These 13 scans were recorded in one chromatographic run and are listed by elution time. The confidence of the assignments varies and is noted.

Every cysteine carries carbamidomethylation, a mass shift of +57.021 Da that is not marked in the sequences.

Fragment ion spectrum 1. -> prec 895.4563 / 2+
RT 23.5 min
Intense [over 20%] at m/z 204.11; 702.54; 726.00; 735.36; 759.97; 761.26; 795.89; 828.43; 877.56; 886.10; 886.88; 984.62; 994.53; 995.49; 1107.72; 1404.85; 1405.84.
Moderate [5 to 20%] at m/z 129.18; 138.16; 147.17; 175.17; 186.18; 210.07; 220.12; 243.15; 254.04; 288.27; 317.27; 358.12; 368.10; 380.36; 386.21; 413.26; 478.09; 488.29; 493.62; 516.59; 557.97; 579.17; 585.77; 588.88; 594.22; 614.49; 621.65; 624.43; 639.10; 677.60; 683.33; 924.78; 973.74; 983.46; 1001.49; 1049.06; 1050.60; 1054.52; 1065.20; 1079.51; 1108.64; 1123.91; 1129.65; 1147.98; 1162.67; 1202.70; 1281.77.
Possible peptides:
#1 KEGAPSLISSGTGNSSAAR - 0.90
Intensity explained: 20%
Matched peaks: {"175.17": "y1", "317.27": "y3", "994.53": "y11", "1107.72": "y12", "1404.85": "y15", "386.21": "b4", "683.33": "b7", "1202.70": "y13-H2O", "1281.77": "b14-H2O", "886.10": "p-H2O^2+", "1108.64": "y12 isotope", "1405.84": "y15 isotope"}

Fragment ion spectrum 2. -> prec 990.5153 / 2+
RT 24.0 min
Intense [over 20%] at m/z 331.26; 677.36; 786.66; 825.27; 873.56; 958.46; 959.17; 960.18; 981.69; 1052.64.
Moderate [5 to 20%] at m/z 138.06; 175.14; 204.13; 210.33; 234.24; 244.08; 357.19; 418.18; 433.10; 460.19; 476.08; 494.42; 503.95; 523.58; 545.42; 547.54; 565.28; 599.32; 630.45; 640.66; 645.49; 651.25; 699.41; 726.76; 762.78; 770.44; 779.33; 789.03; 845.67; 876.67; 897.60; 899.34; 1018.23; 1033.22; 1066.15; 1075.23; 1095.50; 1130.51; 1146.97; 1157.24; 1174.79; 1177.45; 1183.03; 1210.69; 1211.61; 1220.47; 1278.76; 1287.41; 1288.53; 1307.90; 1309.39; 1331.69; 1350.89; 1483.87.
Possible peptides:
#1 M(+15.99)RNPDEKPLIAPEAAPSK - 0.90
Intensity explained: 16%
Matched peaks: {"234.24": "y2", "331.26": "y3", "699.41": "y7", "770.44": "y8", "547.54": "y11^2+", "1350.89": "y13", "418.18": "b3", "630.45": "b5", "1210.69": "b10", "981.69": "p-H2O^2+"}

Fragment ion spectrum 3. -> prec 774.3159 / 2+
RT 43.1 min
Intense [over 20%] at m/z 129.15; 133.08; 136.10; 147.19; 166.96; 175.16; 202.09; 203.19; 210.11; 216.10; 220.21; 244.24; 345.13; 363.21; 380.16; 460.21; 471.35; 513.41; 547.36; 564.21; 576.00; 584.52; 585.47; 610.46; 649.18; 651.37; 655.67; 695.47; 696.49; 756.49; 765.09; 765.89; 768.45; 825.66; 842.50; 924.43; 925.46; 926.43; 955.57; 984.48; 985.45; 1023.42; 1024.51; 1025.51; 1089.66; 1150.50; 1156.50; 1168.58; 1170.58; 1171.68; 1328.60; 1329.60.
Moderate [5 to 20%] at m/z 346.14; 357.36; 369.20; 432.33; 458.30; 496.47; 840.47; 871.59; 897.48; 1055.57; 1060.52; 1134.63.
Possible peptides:
#1 FWHPVDDSPSCNS - 0.99
Intensity explained: 28%
Matched peaks: {"220.21": "y2", "380.16": "y3", "564.21": "y5", "651.37": "y6", "471.35": "b3", "897.48": "b7", "984.48": "b8", "1168.58": "b10", "1328.60": "b11", "202.09": "y2-H2O", "363.21": "y3-NH3", "649.18": "b5-H2O", "1150.50": "b10-H2O", "765.09": "p-H2O^2+", "985.45": "b8 isotope", "1329.60": "b11 isotope"}

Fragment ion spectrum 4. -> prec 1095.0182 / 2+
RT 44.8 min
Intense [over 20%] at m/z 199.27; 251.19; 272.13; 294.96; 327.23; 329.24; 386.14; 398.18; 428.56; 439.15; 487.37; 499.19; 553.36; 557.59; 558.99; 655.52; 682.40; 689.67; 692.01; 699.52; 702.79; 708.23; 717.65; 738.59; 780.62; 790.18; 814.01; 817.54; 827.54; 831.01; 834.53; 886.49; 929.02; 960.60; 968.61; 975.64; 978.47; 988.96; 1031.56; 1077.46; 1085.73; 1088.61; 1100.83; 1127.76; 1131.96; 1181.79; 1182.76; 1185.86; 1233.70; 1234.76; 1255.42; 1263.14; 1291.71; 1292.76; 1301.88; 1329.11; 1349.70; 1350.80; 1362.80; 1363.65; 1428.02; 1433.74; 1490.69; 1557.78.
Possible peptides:
#1 VVQAEATGAEDSGGIDSDLQAR - 0.90
Intensity explained: 22%
Matched peaks: {"487.37": "y4", "689.67": "y6", "1031.56": "y10", "1233.70": "y12", "1362.80": "y13", "1433.74": "y14", "717.65": "y14^2+", "1490.69": "y15", "199.27": "b2", "327.23": "b3", "398.18": "b4", "699.52": "b7", "827.54": "b9", "499.19": "a5", "1363.65": "y13 isotope"}

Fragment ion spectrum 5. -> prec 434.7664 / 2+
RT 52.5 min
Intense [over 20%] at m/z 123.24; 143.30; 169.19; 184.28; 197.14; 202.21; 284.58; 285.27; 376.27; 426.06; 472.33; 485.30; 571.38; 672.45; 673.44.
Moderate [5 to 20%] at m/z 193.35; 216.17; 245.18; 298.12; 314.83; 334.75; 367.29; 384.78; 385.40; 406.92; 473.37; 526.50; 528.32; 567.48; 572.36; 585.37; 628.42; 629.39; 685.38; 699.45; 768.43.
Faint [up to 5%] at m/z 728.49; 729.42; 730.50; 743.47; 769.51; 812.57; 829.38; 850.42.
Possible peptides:
#1 GLLVTTHK - 0.40
#2 something unlisted - 0.60
Matched peaks: {"385.40": "y3", "367.29": "y3-H2O", "143.30": "a2", "284.58": "y2 or b3", "585.37": "y5 or b6", "426.06": "p-H2O^2+"}

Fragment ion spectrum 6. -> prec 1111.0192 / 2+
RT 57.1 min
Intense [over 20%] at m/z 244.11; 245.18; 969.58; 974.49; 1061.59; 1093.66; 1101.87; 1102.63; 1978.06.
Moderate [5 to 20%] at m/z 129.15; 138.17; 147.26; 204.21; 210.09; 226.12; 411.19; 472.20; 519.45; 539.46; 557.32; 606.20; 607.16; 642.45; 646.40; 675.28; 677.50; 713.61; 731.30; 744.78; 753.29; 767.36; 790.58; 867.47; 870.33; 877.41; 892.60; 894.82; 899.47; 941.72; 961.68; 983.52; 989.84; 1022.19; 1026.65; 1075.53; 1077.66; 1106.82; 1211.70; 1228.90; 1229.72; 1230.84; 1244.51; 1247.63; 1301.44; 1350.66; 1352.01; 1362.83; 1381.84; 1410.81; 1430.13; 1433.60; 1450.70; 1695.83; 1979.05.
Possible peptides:
#1 GLLGWDETCKSPSLASCDPK - 0.99
Intensity explained: 48%
Matched peaks: {"147.26": "y1", "244.11": "y2", "519.45": "y4", "606.20": "y5", "677.50": "y6", "877.41": "y8", "974.49": "y9", "1061.59": "y10", "675.28": "y12^2+", "1450.70": "y13", "969.58": "y17^2+", "642.45": "b6", "1247.63": "b11", "1978.06": "b18", "989.84": "b18^2+", "129.15": "y1-H2O", "226.12": "y2-H2O", "1433.60": "y13-NH3", "753.29": "b7-H2O", "790.58": "y7 or y14^2+", "1101.87": "p-H2O^2+", "1979.05": "b18 isotope"}

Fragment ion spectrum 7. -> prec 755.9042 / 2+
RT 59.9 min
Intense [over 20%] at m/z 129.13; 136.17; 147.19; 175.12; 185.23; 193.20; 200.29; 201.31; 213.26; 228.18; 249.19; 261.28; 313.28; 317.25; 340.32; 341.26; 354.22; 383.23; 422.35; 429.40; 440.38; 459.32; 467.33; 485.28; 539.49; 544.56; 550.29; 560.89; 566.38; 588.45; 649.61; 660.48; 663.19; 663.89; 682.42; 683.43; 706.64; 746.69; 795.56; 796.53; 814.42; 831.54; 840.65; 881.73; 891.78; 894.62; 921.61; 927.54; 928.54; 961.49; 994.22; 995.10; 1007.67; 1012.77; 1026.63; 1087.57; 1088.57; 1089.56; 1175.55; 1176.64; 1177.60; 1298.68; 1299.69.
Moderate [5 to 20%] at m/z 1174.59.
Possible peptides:
#1 VLGGGTVINAGFYSR - 0.90
Intensity explained: 29%
Matched peaks: {"175.12": "y1", "814.42": "y7", "927.54": "y8", "1026.63": "y9", "1298.68": "y13", "706.64": "y14^2+", "213.26": "b2", "485.28": "b6", "467.33": "b6-H2O", "566.38": "b7-H2O", "921.61": "b11-H2O", "185.23": "a2", "746.69": "p-H2O^2+", "136.17": "Imm-Y", "928.54": "y8 isotope", "1299.69": "y13 isotope"}

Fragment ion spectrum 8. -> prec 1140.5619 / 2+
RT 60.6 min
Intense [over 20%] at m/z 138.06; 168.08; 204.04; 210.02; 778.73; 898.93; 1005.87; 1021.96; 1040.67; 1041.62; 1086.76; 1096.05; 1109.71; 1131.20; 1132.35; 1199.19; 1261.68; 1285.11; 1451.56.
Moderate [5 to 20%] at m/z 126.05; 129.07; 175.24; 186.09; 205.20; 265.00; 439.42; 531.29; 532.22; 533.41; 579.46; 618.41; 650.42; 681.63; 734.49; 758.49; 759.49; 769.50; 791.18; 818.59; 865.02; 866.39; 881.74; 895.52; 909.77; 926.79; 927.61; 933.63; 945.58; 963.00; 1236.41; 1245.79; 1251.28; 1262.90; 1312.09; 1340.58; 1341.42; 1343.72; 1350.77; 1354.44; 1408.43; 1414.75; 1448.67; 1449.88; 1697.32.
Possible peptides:
#1 KEYVVDVWSGNHPFYLGNR - 0.90
Intensity explained: 11%
Matched peaks: {"175.24": "y1", "769.50": "y6", "866.39": "y7", "1261.68": "y11", "734.49": "b6", "1414.75": "b12", "1131.20": "p-H2O^2+"}

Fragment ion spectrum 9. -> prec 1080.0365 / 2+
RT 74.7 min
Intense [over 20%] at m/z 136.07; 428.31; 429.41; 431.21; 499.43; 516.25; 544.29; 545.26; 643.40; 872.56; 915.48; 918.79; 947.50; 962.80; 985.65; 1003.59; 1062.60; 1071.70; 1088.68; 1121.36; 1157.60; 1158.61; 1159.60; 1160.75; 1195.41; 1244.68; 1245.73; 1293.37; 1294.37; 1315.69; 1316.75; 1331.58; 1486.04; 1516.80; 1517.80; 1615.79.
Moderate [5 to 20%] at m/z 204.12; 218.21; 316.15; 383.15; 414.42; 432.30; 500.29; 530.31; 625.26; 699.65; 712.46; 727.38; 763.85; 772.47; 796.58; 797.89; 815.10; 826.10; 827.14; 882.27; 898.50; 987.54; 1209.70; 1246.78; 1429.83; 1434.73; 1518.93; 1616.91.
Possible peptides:
#1 NQADVDALMLELDGTPNKSK - 0.85
#2 something unlisted - 0.15
Intensity explained: 9%
Matched peaks: {"1088.68": "y10", "1516.80": "y14", "643.40": "b6", "1486.04": "b14", "1315.69": "y12-NH3", "625.26": "b6-H2O"}

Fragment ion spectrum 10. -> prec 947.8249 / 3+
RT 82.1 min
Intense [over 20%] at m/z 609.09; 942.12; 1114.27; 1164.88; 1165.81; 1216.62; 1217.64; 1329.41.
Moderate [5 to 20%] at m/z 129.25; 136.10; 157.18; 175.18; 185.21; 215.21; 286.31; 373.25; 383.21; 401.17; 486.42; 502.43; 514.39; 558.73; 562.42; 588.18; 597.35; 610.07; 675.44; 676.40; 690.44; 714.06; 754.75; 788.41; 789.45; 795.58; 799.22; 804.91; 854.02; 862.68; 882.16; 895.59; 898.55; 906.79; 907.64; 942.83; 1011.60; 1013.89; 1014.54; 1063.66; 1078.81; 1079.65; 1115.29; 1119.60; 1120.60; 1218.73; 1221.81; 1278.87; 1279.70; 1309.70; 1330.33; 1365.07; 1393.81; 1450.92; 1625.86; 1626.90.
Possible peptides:
#1 LATDITAETLGFTKYPPAYLSPEASGK - 0.99
Intensity explained: 64%
Matched peaks: {"588.18": "y6", "675.44": "y7", "788.41": "y8", "1119.60": "y11", "1216.62": "y12", "609.09": "y12^2+", "690.44": "y13^2+", "754.75": "y14^2+", "906.79": "y17^2+", "1013.89": "y19^2+", "1078.81": "y20^2+", "1114.27": "y21^2+", "1164.88": "y22^2+", "1278.87": "y24^2+", "1329.41": "y25^2+", "1365.07": "y26^2+", "185.21": "b2", "286.31": "b3", "401.17": "b4", "514.39": "b5", "1625.86": "b15", "129.25": "y1-H2O", "383.21": "b4-H2O", "597.35": "b6-H2O", "1011.60": "b10-H2O", "157.18": "a2", "373.25": "a4", "486.42": "a5", "942.12": "p-H2O^3+", "136.10": "Imm-Y", "1120.60": "y11 isotope", "1217.64": "y12 isotope", "1626.90": "b15 isotope"}

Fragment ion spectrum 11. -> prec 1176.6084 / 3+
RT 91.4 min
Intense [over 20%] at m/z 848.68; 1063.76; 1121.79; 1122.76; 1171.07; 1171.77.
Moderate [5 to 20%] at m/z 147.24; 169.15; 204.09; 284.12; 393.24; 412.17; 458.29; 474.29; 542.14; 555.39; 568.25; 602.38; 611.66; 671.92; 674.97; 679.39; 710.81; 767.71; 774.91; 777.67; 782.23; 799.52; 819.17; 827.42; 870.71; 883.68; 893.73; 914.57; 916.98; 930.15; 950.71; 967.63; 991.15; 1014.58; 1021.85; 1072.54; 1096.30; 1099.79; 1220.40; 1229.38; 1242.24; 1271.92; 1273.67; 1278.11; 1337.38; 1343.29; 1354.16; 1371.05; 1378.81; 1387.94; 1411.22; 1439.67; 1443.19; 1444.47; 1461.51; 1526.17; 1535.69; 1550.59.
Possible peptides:
#1 QEVHTNGPVLDDDILADPLVIDAIENEKVVEK - 0.45
#2 QEVHTNGPVLDDDIIADPLVIDAIENEKVVEK - 0.45
Matched peaks, assuming the first: {"147.24": "y1", "474.29": "y4", "602.38": "y5", "1273.67": "y11", "848.68": "y15^2+", "710.81": "b13^2+", "767.71": "b14^2+", "916.98": "b17^2+", "1021.85": "b19^2+", "1278.11": "b24^2+", "827.42": "y7-H2O"}

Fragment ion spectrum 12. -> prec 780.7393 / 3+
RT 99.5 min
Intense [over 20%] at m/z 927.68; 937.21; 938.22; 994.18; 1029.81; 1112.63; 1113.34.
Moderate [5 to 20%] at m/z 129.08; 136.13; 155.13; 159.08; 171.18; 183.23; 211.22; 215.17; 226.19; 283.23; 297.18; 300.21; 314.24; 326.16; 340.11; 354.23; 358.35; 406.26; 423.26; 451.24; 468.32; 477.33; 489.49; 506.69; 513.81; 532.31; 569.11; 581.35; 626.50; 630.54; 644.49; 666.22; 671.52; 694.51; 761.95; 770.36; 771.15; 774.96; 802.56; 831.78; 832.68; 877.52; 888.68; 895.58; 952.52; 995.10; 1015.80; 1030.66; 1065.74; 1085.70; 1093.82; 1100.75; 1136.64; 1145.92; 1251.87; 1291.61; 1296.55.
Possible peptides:
#1 GPQANPLAQVLDALGESFPCKK - 0.99
Intensity explained: 42%
Matched peaks: {"532.31": "y4", "895.58": "y7", "952.52": "y8", "1065.74": "y9", "1136.64": "y10", "626.50": "y11^2+", "888.68": "y16^2+", "937.21": "y17^2+", "994.18": "y18^2+", "1029.81": "y19^2+", "1093.82": "y20^2+", "761.95": "y21^3+", "155.13": "b2", "283.23": "b3", "354.23": "b4", "468.32": "b5", "877.52": "b9", "451.24": "b5-NH3", "326.16": "a4", "774.96": "p-H2O^3+"}

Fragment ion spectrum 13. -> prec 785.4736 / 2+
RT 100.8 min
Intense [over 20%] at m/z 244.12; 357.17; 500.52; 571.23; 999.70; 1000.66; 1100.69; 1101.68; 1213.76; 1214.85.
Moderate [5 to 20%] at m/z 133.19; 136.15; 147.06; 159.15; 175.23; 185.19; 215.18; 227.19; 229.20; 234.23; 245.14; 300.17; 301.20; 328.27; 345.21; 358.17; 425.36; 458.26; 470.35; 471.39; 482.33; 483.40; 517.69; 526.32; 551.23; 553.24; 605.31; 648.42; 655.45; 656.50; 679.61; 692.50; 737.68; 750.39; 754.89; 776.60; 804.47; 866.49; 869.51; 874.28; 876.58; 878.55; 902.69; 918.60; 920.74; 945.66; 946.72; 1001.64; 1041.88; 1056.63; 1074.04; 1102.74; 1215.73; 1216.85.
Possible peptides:
#1 DQIITPPLPLPPLR - 0.99
Intensity explained: 61%
Matched peaks: {"175.23": "y1", "482.33": "y4", "692.50": "y6", "902.69": "y8", "999.70": "y9", "500.52": "y9^2+", "1100.69": "y10", "1213.76": "y11", "244.12": "b2", "357.17": "b3", "470.35": "b4", "571.23": "b5", "878.55": "b8", "553.24": "b5-H2O", "776.60": "p-H2O^2+", "358.17": "b3 isotope", "1000.66": "y9 isotope", "1101.68": "y10 isotope", "1214.85": "y11 isotope"}

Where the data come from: Sample: Arabidopsis thaliana. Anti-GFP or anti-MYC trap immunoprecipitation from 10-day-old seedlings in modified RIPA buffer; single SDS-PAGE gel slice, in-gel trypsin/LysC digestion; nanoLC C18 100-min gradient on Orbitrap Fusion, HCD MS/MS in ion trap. Conditions of this sample: material: seedlings; time: 10 days old. Digested with trypsin. These spectra were measured on Orbitrap Fusion. MS2 resolution: low (0.5 m/z tolerance).